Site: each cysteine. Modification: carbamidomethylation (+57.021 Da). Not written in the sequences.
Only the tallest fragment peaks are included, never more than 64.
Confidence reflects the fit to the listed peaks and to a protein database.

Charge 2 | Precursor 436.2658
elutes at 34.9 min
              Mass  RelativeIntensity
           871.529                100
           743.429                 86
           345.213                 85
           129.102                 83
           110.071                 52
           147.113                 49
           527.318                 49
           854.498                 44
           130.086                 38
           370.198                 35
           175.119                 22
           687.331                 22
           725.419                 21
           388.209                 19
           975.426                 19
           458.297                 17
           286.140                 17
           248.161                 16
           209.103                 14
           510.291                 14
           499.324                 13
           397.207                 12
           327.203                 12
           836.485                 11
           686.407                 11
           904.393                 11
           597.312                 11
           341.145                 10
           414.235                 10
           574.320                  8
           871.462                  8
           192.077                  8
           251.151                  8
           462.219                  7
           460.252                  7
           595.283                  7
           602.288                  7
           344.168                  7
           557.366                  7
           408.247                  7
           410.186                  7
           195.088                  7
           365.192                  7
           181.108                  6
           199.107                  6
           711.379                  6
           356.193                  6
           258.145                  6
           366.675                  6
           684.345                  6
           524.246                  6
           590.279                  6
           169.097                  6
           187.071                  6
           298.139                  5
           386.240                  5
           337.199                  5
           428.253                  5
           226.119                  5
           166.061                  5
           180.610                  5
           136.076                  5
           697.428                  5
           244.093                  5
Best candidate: KGEVLPTK (almost certain)
Modifications: none; Calculated monoisotopic mass: 870.5175 Da; Explained intensity: 60%; Bonds covered: 7 of 7; Precursor neutral mass: 870.517 Da
Matched peaks:
m/z 129.102: y(1)-H2O
m/z 130.086: y(1)-NH3
m/z 147.113: y(1)
m/z 169.097: b(2)-NH3
m/z 199.107: b(4)-NH3++
m/z 248.161: y(2)
m/z 286.140: internal-GEV
m/z 298.139: b(3)-NH3
m/z 327.203: y(3)-H2O
m/z 345.213: y(3)
m/z 386.240: a(4)
m/z 397.207: b(4)-NH3
m/z 414.235: b(4)
m/z 458.297: y(4)
m/z 499.324: a(5)
m/z 510.291: b(5)-NH3
m/z 527.318: b(5)
m/z 557.366: y(5)
m/z 686.407: y(6)
m/z 697.428: a(7)
m/z 725.419: b(7)
m/z 743.429: y(7)
m/z 871.529: prec

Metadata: Enzyme used for proteolysis: trypsin. Spectra from Orbitrap Exploris 480.